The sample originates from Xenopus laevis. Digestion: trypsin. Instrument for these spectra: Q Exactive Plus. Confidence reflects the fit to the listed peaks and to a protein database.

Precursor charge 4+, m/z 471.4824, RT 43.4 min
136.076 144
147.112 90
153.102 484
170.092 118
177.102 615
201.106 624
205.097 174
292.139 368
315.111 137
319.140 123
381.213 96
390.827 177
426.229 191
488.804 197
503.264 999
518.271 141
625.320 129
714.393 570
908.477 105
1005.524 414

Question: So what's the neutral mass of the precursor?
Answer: In daltons, 1881.900, from (m/z − 1.00728) × 4.

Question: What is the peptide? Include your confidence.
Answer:
* GFNMSIPMPGHPVHFSK, 0.99

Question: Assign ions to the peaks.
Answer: 503.264 [y(9)++] | 177.102 [a(2)] | 714.393 [y(6)] | 1005.524 [y(9)] | 292.139 [int(PGH)] | 426.229 [y(7)++] | 205.097 [b(2)] | 518.271 [y(4)] | 625.320 [int(PGHPVH)] | 319.140 [b(3)] | 908.477 [y(8)] | 381.213 [y(3)] | 147.112 [y(1)]

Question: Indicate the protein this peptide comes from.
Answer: Ubiquitin-like modifier-activating enzyme ATG7 (LOC108704011, A0A8J1MYJ6), residues 438 to 454.

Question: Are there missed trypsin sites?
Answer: It has none.

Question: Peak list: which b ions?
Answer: b2 and b3.